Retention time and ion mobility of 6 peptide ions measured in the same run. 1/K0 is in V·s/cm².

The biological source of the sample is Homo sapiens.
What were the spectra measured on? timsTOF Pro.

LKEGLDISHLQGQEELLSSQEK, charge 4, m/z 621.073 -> 1/K0 0.930, RT 58.2 min
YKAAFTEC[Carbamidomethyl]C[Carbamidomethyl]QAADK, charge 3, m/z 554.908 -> 1/K0 0.809, RT 27.5 min
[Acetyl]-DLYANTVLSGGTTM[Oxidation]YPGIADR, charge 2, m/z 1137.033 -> 1/K0 1.247, RT 62.9 min
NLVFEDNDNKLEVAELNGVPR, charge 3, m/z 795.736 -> 1/K0 1.034, RT 70.3 min
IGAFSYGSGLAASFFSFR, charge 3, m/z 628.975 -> 1/K0 0.939, RT 101.0 min
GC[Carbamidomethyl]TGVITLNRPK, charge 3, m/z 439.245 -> 1/K0 0.780, RT 32.0 min